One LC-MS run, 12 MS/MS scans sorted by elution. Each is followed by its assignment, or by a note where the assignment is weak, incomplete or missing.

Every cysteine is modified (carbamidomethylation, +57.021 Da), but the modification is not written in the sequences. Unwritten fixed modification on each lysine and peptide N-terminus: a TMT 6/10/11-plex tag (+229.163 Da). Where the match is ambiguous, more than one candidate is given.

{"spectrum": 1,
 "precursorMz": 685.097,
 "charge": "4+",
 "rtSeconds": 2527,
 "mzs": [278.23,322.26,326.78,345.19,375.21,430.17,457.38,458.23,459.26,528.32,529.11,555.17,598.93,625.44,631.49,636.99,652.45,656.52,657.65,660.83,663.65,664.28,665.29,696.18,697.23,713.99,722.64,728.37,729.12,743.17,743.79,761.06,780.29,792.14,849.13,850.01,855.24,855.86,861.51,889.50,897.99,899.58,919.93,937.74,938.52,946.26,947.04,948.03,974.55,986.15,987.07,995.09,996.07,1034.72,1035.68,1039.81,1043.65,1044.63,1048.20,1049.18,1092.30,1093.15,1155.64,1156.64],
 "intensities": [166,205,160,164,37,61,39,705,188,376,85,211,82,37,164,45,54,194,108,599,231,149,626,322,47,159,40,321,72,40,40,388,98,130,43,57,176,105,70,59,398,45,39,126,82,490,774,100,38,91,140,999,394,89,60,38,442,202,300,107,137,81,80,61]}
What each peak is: 322.26 (y(5)++) | 665.29 (y(11)++) | 713.99 (y(12)++ +P) | 792.14 (y(13)++ +R) | 528.32 (y(13)+++) | 897.99 (y(15)++ +PD) | 598.93 (y(15)+++) | 946.26 (y(16)++ +P) | 631.49 (y(16)+++) | 995.09 (y(17)++ +P) | 663.65 (y(17)+++) | 1043.65 (y(18)++ +P) | 1092.30 (y(19)++ +P) | 728.37 (y(19)+++) | 761.06 (y(20)+++ +P) | 345.19 (b(1) +D) | 458.23 (b(2) +L) | 555.17 (b(3) +P) | 652.45 (b(4) +P) | 326.78 (b(4)++) | 1155.64 (b(9)) | 1048.20 (b(17)++) | 780.29 (b(19)+++ +SR) | 855.24 (b(21)+++ +PQ) | 986.15 (y(17)-H2O++) | 974.55 (b(16)-H2O++) | 430.17 (a(2)) | 656.52 (b(10)++ or y(11)-H2O++) | 696.18 (y(18)+++ or b(11)-H2O++) | 459.26 (b(2) iso1) | 1156.64 (b(9) iso1)
Top hit: DLPPPPPPDRPY(ph)SVGAESRPQR, probability 98%
Monoisotopic mass: 2736.3588 Da
Share of listed intensity explained: 66%
Taxon: Homo sapiens

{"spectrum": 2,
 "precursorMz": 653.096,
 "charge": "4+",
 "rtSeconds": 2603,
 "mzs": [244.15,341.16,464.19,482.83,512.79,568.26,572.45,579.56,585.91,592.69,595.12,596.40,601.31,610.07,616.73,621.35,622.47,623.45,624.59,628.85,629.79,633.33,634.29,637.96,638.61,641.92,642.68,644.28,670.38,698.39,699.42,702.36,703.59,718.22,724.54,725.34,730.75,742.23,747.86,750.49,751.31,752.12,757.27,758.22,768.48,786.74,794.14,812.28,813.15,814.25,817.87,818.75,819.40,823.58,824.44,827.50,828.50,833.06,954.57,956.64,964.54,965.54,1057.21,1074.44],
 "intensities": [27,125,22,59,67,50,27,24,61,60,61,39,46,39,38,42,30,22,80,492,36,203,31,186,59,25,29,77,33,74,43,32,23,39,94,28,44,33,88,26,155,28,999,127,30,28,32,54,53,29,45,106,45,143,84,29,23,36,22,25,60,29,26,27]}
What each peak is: 244.15 (y(2) +PQ) | 341.16 (y(3) +P) | 698.39 (y(4) +K) | 827.50 (y(5) +E) | 964.54 (y(6) +H) | 768.48 (y(9)++ +TLK) | 833.06 (y(10)++ +E) | 954.57 (y(11)++ +Y(ph)) | 601.31 (b(3) +NQE) | 702.36 (b(4) +T) | 1074.44 (b(6) +Y(ph)E) | 823.58 (b(9)++ +TLK) | 956.64 (b(11)++ +HE) | 637.96 (b(11)+++) | 757.27 (b(12)+++ +K) | 751.31 (b(12)-H2O+++) | 699.42 (y(4) iso1) | 965.54 (y(6) iso1)
Top hit: NQETY(ph)ETLKHEKPPQ, probability 99%
Monoisotopic mass: 2608.3507 Da
Share of listed intensity explained: 43%
Taxon: Homo sapiens

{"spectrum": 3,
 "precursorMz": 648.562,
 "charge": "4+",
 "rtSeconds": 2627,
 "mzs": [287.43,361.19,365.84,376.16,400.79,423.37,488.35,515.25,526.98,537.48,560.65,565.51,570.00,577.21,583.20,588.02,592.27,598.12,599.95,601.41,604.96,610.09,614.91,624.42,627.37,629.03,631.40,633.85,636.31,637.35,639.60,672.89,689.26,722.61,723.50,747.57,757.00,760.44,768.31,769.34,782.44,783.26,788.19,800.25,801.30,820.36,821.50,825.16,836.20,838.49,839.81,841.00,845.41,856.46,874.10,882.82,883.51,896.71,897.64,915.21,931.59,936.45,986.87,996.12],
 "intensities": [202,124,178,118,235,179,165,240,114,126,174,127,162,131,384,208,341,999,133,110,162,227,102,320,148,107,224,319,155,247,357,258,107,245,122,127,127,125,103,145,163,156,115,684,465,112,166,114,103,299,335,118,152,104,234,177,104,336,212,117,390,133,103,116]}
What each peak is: 800.25 (y(6)) | 624.42 (y(10)++) | 874.10 (y(14)++) | 583.20 (y(14)+++) | 931.59 (y(15)++ +D) | 996.12 (y(16)++ +E) | 601.41 (b(3) +SFH) | 365.84 (b(4)++ +E) | 845.41 (b(5) +D) | 423.37 (b(5)++) | 537.48 (b(7)++ +EV) | 672.89 (b(9)++ +DR) | 722.61 (b(10)++ +V) | 839.81 (b(12)++ +PH) | 896.71 (b(13)++ +N) | 598.12 (b(13)+++)
Top hit: SFHEDEVDRVPHNPY(ph)ATLR, probability 85% or SFHEDEVDRVPHNPYAT(ph)LR, probability 15%
Positional isomers that this scan does not fully resolve.
Monoisotopic mass: 2590.2169 Da
Share of listed intensity explained: 38%
Taxon: Homo sapiens

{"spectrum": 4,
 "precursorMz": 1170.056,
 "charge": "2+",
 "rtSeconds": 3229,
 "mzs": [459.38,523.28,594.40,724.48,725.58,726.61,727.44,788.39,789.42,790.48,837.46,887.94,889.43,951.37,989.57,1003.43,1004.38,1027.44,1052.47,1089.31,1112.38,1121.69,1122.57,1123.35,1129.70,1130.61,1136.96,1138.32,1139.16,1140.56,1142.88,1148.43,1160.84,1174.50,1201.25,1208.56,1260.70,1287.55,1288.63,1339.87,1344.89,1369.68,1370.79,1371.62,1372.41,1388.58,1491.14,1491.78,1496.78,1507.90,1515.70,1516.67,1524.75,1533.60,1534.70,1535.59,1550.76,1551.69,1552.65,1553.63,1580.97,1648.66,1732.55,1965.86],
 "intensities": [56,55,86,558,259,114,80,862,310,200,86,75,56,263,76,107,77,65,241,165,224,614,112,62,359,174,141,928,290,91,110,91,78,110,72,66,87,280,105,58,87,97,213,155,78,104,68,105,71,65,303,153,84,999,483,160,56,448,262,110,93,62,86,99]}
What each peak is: 523.28 (y(2) +M(ox)K) | 594.40 (y(3) +A) | 788.39 (y(5) +PP) | 951.37 (y(6) +Y) | 1052.47 (y(7) +T) | 1027.44 (y(15)++) | 1003.43 (b(6)) | 1174.50 (b(8) +GN) | 1287.55 (b(9) +I) | 1388.58 (b(10) +T) | 1551.69 (b(11) +Y) | 1648.66 (b(12) +P) | 889.43 (y(13)-H2O++) | 1533.60 (b(11)-H2O) | 1160.84 (parent-H2O++) | 789.42 (y(5) iso1) | 1004.38 (b(6) iso1) | 1288.63 (b(9) iso1) | 1534.70 (b(11)-H2O iso1) | 1552.65 (b(11) iso1)
Top hit: GQESEY(ph)GNITYPPAM(ox)K, probability 95% or GQES(ph)EYGNITYPPAM(ox)K, probability 5%
Positional isomers that this scan does not fully resolve.
Monoisotopic mass: 2338.0958 Da
Share of listed intensity explained: 41%
Taxon: Homo sapiens

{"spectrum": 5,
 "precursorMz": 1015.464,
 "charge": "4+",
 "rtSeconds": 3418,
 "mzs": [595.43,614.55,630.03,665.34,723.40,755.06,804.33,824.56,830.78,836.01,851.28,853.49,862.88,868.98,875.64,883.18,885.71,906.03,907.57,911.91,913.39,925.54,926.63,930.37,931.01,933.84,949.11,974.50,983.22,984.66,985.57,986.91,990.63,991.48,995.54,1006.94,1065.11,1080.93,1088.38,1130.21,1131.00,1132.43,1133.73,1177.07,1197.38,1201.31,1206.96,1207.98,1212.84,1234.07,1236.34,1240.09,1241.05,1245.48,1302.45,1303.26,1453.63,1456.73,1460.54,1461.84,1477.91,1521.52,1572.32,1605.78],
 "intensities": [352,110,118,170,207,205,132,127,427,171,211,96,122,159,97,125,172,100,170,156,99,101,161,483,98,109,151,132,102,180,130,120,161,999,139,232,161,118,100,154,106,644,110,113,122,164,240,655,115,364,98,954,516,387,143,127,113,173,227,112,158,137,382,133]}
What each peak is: 665.34 (y(6)) | 990.63 (y(9) +PLD) | 595.43 (y(16)+++) | 983.22 (y(17)++ +T(ph)) | 1130.21 (y(19)++ +YM) | 1245.48 (y(21)++ +TE) | 830.78 (y(21)+++) | 1302.45 (y(22)++ +D) | 868.98 (y(22)+++) | 911.91 (y(23)+++ +E) | 1460.54 (y(25)++ +GE) | 723.40 (b(5)) | 851.28 (b(6) +Q) | 1197.38 (b(9) +CEG) | 1132.43 (b(27)+++)
Top hit: LPPGEQCEGEEDTEYMT(ph)PSSRPLRPLDTSQSSR, probability 40% or LPPGEQCEGEEDTEY(ph)MTPSSRPLRPLDTSQSSR, probability 25% or LPPGEQCEGEEDTEYMTPS(ph)SRPLRPLDTSQSSR, probability 20% or LPPGEQCEGEEDTEYMTPSS(ph)RPLRPLDTSQSSR, probability 15%
Positional isomers that this scan does not fully resolve.
Taxon: Homo sapiens

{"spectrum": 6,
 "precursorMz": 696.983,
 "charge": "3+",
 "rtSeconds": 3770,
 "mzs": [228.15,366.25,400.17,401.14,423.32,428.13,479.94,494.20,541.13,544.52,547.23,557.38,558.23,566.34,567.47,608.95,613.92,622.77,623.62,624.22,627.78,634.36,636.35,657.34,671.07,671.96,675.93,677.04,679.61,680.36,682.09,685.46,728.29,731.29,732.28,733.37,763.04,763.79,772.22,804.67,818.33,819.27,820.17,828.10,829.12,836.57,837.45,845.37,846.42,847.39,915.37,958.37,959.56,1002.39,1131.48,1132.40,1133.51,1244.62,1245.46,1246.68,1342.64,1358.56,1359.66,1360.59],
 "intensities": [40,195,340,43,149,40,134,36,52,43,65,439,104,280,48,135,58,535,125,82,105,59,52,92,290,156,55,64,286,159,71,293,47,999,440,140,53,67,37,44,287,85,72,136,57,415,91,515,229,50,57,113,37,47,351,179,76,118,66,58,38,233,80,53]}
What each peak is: 400.17 (y(3) +PQR) | 547.23 (y(4) +M(ox)) | 634.36 (y(5) +S) | 731.29 (y(6) +P) | 366.25 (y(6)++) | 423.32 (y(7)++ +N) | 479.94 (y(8)++ +I) | 544.52 (y(9)++ +E) | 636.35 (y(11)++ +PS) | 818.33 (b(4)) | 915.37 (b(5) +P) | 1002.39 (b(6) +S) | 1131.48 (b(7) +E) | 566.34 (b(7)++) | 1244.62 (b(8) +I) | 622.77 (b(8)++) | 1358.56 (b(9) +N) | 679.61 (b(9)++) | 728.29 (b(10)++ +P) | 557.38 (b(7)-H2O++) | 613.92 (b(8)-H2O++) | 671.07 (b(9)-H2O++) | 836.57 (b(12)-H2O++) | 627.78 (y(11)-NH3++ or y(11)-H2O++) | 845.37 (y(7) or b(12)++) | 958.37 (y(8) or b(14)++) | 401.14 (y(3) iso1) | 732.28 (y(6) iso1) | 819.27 (b(4) iso1) | 1132.40 (b(7) iso1) | 1245.46 (b(8) iso1) | 1359.66 (b(9) iso1)
Top hit: MY(ph)VDPSEINPSM(ox)PQR, probability 99%
Monoisotopic mass: 2087.9260 Da
Share of listed intensity explained: 72%
Taxon: Homo sapiens

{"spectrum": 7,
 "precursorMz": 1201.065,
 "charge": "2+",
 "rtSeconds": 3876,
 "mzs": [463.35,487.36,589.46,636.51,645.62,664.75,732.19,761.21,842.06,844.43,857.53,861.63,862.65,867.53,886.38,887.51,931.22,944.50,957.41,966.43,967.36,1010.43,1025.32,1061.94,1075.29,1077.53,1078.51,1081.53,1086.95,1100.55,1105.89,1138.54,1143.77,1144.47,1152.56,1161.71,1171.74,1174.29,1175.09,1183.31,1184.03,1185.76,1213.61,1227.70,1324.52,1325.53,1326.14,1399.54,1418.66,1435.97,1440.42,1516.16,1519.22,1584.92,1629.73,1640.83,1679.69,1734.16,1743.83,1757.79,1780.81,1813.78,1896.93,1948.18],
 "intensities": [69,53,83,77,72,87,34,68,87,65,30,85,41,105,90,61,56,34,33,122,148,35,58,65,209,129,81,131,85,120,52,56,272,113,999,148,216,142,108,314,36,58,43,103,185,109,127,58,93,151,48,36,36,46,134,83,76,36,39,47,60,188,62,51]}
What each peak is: 867.53 (y(4)) | 966.43 (y(5) +V) | 1081.53 (y(6) +D) | 1324.52 (y(8) +NE) | 1813.78 (y(13)) | 487.36 (b(3) +GSL) | 645.62 (b(5) +TG) | 861.63 (b(7) +SE) | 1077.53 (b(9) +TD) | 1896.93 (y(14)-H2O) | 844.43 (b(7)-NH3) | 944.50 (b(8)-H2O) | 1418.66 (b(12)-NH3) | 862.65 (b(7) iso1) | 1078.51 (b(9) iso1) | 1325.53 (y(8) iso1)
Top hit: GSLTGSETDNEDVY(ph)TFK, probability 95% or GSLTGSETDNEDVYT(ph)FK, probability 5%
Positional isomers that this scan does not fully resolve.
Monoisotopic mass: 2400.1140 Da
Share of listed intensity explained: 23%
Taxon: Homo sapiens

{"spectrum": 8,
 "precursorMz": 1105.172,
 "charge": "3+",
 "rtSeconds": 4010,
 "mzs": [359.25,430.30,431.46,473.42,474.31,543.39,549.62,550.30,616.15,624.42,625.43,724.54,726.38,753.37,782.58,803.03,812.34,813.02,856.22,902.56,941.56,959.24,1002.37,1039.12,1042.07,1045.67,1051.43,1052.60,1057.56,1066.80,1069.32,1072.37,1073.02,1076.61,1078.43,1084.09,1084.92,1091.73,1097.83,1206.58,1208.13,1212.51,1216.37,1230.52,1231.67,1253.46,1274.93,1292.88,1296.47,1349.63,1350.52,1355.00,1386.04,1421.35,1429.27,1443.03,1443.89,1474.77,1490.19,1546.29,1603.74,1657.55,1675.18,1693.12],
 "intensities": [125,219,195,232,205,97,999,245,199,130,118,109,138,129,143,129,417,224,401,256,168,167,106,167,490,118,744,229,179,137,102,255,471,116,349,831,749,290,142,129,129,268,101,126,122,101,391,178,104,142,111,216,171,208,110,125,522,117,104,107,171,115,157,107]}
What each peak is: 473.42 (y(2) +PK) | 1097.83 (y(7)) | 549.62 (y(7)++) | 812.34 (y(11)++) | 856.22 (y(12)++ +S) | 1042.07 (y(14)++ +Y(ph)E) | 1091.73 (y(15)++ +V) | 1206.58 (y(17)++ +TE) | 1386.04 (y(20)++ +PM(ox)D) | 1443.03 (y(21)++ +L) | 359.25 (b(1) +E) | 430.30 (b(2) +A) | 543.39 (b(3) +L) | 902.56 (b(6) +PM(ox)D) | 1474.77 (b(10)) | 1603.74 (b(11) +E) | 1051.43 (b(15)++) | 1421.35 (b(21)++) | 724.54 (y(4)-H2O)
Top hit: EALPM(ox)DTEVY(ph)ESPY(ph)ADPEEIRPK, probability 85% or EALPM(ox)DT(ph)EVYESPY(ph)ADPEEIRPK, probability 5%
Positional isomers that this scan does not fully resolve.
Monoisotopic mass: 3312.4956 Da
Share of listed intensity explained: 37%
Taxon: Homo sapiens

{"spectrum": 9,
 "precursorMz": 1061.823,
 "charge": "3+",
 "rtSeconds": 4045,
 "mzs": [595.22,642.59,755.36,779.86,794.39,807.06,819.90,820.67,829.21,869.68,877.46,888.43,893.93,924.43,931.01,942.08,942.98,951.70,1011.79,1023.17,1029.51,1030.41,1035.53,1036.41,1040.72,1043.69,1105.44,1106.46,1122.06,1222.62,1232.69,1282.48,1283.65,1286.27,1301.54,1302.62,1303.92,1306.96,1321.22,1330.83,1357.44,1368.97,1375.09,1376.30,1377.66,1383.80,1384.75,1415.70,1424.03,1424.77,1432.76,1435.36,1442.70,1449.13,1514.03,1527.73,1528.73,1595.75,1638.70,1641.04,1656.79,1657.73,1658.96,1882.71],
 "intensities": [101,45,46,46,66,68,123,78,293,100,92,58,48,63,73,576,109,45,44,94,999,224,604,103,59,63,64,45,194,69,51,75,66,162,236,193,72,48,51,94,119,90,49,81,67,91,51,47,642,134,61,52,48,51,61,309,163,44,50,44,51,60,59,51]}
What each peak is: 595.22 (y(5)) | 1105.44 (y(9)) | 1301.54 (y(11) +PV) | 1321.22 (y(23)++) | 1377.66 (y(24)++ +L) | 1029.51 (b(6)) | 1282.48 (b(9) +GPV) | 877.46 (b(14)++) | 1882.71 (b(15) +E) | 942.08 (b(15)++) | 1330.83 (b(22)++) | 1424.03 (b(24)++ +AD) | 924.43 (y(8)-H2O) | 1286.27 (b(21)-H2O++) | 819.90 (b(13)-H2O++ or y(14)-H2O++) | 829.21 (b(13)++ or y(14)++) | 1357.44 (b(23)-H2O++ or b(23)-NH3++) | 1527.73 (b(12) or y(13)) | 1030.41 (b(6) iso1) | 1106.46 (y(9) iso1) | 1283.65 (b(9) iso1) | 1302.62 (y(11) iso1)
Top hit: AELSY(ph)RGPVSGTEPEPVYSMEAADYR, probability 75% or AELSYRGPVSGT(ph)EPEPVYSMEAADYR, probability 15%
Positional isomers that this scan does not fully resolve.
Taxon: Homo sapiens

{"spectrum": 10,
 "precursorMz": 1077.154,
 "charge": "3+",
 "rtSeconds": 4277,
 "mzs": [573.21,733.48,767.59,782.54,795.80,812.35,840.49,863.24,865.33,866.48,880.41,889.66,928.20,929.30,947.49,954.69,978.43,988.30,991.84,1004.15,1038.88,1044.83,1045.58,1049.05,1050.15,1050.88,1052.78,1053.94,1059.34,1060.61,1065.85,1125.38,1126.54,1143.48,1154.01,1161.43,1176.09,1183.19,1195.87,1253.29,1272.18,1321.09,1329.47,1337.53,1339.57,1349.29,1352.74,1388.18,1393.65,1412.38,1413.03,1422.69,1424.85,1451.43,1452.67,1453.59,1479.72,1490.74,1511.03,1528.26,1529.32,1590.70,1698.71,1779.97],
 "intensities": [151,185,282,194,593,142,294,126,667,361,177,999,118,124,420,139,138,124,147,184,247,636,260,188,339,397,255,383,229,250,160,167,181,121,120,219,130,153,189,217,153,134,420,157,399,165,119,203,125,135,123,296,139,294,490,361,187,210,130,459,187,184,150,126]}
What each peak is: 954.69 (y(6)) | 795.80 (y(11)++) | 889.66 (y(13)++ +GM) | 1183.19 (y(18)++) | 1329.47 (y(20)++ +YE) | 1451.43 (y(22)++ +ED) | 573.21 (b(3) +VED) | 865.33 (b(5) +YE) | 1337.53 (b(9)) | 1452.67 (b(10) +D) | 1528.26 (b(22)++) | 1352.74 (y(9)-NH3) | 840.49 (y(5)-NH3 or b(13)-H2O++) | 1125.38 (b(7) or y(17)-H2O++) | 866.48 (b(5) iso1) | 1453.59 (b(10) iso1)
Top hit: VEDYEPYPDDGMGYGDY(ph)PKLPDR, probability 65% or VEDYEPYPDDGMGY(ph)GDYPKLPDR, probability 25%
Positional isomers that this scan does not fully resolve.
Taxon: Homo sapiens

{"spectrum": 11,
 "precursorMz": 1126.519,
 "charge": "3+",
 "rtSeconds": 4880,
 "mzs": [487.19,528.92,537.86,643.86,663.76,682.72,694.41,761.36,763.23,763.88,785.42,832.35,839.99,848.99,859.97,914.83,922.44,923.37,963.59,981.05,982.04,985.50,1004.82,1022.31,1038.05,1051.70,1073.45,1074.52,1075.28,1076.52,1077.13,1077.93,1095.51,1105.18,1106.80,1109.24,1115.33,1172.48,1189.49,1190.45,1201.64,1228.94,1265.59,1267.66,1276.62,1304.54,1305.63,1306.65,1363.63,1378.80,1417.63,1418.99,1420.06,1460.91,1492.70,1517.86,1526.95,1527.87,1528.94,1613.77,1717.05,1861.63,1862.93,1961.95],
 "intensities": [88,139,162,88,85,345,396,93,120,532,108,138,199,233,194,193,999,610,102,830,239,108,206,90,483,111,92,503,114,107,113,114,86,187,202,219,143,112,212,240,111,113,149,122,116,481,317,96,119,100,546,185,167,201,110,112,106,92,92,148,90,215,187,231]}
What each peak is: 1074.52 (y(6)) | 537.86 (y(6)++) | 1189.49 (y(7) +D) | 1304.54 (y(8) +D) | 1417.63 (y(9) +I) | 694.41 (b(4)) | 1363.63 (b(10)) | 763.88 (b(11)++ +Y) | 1613.77 (b(12) +S) | 1861.63 (b(14) +TF) | 981.05 (b(15)++ +V) | 1095.51 (b(17)++ +ID) | 1172.48 (y(7)-NH3) | 848.99 (b(13)-H2O++) | 922.44 (b(14)-H2O++) | 1492.70 (b(23)-H2O++) | 832.35 (y(4)-NH3 or y(11)++) | 1305.63 (y(8) iso1)
Top hit: SVYDGPEQEEYSTFVIDDPQETY(ph)K, probability 90% or SVYDGPEQEEYSTFVIDDPQET(ph)YK, probability 10%
Positional isomers that this scan does not fully resolve.
Monoisotopic mass: 3376.5318 Da
Share of listed intensity explained: 45%
Taxon: Homo sapiens

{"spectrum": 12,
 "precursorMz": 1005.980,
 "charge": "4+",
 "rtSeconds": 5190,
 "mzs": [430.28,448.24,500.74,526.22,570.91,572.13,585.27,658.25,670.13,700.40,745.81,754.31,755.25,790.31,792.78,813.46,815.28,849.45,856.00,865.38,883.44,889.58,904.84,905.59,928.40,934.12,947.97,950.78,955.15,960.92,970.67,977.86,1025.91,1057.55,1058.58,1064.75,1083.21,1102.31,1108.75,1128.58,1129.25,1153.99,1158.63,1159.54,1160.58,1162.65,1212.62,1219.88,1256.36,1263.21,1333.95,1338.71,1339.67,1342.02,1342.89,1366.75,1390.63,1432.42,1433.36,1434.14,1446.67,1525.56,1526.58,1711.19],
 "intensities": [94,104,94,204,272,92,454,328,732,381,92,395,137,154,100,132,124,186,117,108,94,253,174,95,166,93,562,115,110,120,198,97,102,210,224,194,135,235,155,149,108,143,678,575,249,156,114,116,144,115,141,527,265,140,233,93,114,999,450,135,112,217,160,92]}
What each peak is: 585.27 (y(5)) | 700.40 (y(6) +D) | 813.46 (y(7) +I) | 928.40 (y(8) +D) | 1057.55 (y(9) +E) | 1128.58 (y(10) +A) | 1338.71 (y(12) +PL) | 670.13 (y(12)++) | 849.45 (y(16)++) | 947.97 (y(18)++ +PV) | 1212.62 (y(22)++) | 1256.36 (y(23)++ +S) | 1432.42 (y(27)++) | 430.28 (b(2) +AE) | 658.25 (b(4) +PM) | 1158.63 (b(10)) | 1064.75 (b(19)++) | 1162.65 (b(21)++ +PV) | 1219.88 (b(22)++ +N) | 1263.21 (b(23)++ +S) | 1342.02 (b(25)++ +SA) | 1390.63 (b(26)++ +P) | 1159.54 (b(10) iso1) | 1339.67 (y(12) iso1)
Top hit: AEPMPSASSAPPASSLY(ph)SSPVNSSAPLAEDIDPELAR, probability 70% or AEPMPSASSAPPASSLYSS(ph)PVNSSAPLAEDIDPELAR, probability 10% or something unlisted, probability 20%
Positional isomers that this scan does not fully resolve.

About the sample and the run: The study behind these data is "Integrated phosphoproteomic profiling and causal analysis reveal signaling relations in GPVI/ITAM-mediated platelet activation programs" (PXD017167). The sample material stems from Homo sapiens. Platelet lysis in deoxycholate, trypsin digestion, anti-pTyr immunoaffinity enrichment then TiO2 phosphopeptide enrichment, TMT 10-plex labeling, 2D reversed-phase LC-MS/MS (SPS-MS3) on Orbitrap Fusion. Recorded for this sample: material: washed platelets; clinical group: healthy; extract: phosphotyrosine immunoaffinity enriched peptides. Cleavage enzyme: trypsin. Instrument and fragmentation method: Orbitrap Fusion ETD, CID. Fragment masses are of low resolution, good to about 0.5 m/z.